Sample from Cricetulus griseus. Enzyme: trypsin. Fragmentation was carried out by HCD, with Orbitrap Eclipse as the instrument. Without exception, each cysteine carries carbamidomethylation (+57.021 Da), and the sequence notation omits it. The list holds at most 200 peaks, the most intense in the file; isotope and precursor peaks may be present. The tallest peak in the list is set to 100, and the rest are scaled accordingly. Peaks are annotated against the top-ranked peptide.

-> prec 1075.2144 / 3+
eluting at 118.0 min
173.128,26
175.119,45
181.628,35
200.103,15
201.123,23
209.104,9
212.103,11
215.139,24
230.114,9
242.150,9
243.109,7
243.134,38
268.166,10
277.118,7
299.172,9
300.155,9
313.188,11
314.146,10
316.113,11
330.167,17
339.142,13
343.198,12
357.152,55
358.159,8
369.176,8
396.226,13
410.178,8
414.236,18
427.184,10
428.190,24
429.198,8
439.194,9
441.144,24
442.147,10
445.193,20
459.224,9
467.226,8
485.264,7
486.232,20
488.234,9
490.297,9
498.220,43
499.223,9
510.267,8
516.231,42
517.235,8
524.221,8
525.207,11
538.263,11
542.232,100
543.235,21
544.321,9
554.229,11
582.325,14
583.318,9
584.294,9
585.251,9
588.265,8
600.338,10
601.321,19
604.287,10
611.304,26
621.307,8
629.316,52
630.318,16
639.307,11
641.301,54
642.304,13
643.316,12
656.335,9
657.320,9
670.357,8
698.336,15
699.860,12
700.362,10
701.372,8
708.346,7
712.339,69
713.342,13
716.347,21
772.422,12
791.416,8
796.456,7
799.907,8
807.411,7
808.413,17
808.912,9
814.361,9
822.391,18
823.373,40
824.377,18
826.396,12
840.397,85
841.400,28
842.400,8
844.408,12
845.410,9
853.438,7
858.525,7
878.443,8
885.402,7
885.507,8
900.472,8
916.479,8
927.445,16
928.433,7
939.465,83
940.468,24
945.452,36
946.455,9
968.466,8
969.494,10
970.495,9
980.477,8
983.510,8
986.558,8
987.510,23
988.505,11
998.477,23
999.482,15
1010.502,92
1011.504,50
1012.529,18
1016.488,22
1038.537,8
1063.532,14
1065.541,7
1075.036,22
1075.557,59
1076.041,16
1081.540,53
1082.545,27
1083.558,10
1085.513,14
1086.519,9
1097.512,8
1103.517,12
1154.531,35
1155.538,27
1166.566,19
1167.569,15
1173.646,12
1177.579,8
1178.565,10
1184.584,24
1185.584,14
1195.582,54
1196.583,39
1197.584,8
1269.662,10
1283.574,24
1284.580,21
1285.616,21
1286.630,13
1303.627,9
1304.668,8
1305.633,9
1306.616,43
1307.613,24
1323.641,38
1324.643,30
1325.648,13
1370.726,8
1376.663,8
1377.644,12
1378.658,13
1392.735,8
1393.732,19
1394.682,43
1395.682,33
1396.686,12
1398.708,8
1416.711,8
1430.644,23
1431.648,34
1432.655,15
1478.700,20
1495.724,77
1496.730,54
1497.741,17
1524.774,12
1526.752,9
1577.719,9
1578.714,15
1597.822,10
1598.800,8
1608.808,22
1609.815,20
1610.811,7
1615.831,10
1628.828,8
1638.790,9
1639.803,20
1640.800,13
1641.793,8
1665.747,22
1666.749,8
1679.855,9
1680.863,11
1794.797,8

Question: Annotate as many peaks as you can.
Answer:
y3 +HSN: 357.152
y4 +A: 428.190
y5 +N: 542.232
y6 +V: 641.301
y7 +A: 712.339
y8 +Q: 840.397
y9 +V: 939.465
y10 +A: 1010.502
y11 +A: 1081.540
y12 +N: 1195.582
y13 +Q: 1323.641
y14 +A: 1394.682
y15 +T: 1495.724
y16 +I: 1608.808
y17 +A: 1679.855
b2 +SL: 201.123
b3 +E: 330.167
b4 +D: 445.193
b5 +A: 516.231
b6 +L: 629.316
b7 +S: 716.347
b8 +Q: 844.408
b9 +T: 945.452
b10 +A: 1016.488
b11 +S: 1103.517
b13 +VT: 1303.627
b14 +L: 1416.711
b16 +QA: 1615.831
y3-18: 339.142
y4-18: 410.178
y5-18: 524.221
y5-17: 525.207
y8-18: 822.391
y8-17: 823.373
y11-18: 1063.532
y12-18: 1177.579
y12-17: 1178.565
y13-18: 1305.633
y13-17: 1306.616
y14-18: 1376.663
y14-17: 1377.644
y15-17: 1478.700
b4-18: 427.184
b5-18: 498.220
b6-18: 611.304
b7-18: 698.336
b8-18: 826.396
b9-18: 927.445
b9-17: 928.433
b10-18: 998.477
b11-18: 1085.513
b12-18: 1184.584
b14-18: 1398.708
b16-18: 1597.822
b16-17: 1598.800
a2: 173.128
a5: 488.234
a6: 601.321
QA internal: 200.103
AH internal: 209.104
QT-18 internal: 212.103
TL internal: 215.139
QT internal: 230.114
LQ internal: 242.150
QN internal: 243.109
LE internal: 243.134
AVQ internal: 299.172
DAL internal: 300.155
LQA internal: 313.188
AQN internal: 314.146
EDA internal: 316.113
TLQ internal: 343.198
LED internal: 358.159
TLQA internal: 414.236
LEDA internal: 429.198
b5-18 isotope: 499.223
b5 isotope: 517.235
y5 isotope: 543.235
b6 isotope: 630.318
y6 isotope: 642.304
y7 isotope: 713.342
y8-17 isotope: 824.377
y8 isotope: 841.400
y8 2nd isotope: 842.400
b8 isotope: 845.410
y9 isotope: 940.468
b9 isotope: 946.455
b10-18 isotope: 999.482
y10 isotope: 1011.504
y11 isotope: 1082.545
y11 2nd isotope: 1083.558
b11-18 isotope: 1086.519
b12-18 isotope: 1185.584
y12 isotope: 1196.583
y12 2nd isotope: 1197.584
y13-17 isotope: 1307.613
y13 isotope: 1324.643
y13 2nd isotope: 1325.648
y14-17 isotope: 1378.658
y14 isotope: 1395.682
y14 2nd isotope: 1396.686
y15 isotope: 1496.730
y15 2nd isotope: 1497.741
y16 isotope: 1609.815
y16 2nd isotope: 1610.811
y17 isotope: 1680.863

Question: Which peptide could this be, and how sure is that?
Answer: SLEDALSQTASVTLQAITAQNAAVQAVNAHSN [high]

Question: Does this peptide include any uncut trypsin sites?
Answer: Missed cleavages: none.

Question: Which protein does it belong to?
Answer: MICOS complex subunit MIC60 (Immt, A0A9J7GG24), residues 218 to 249 (other genes whose proteins hold it: 1).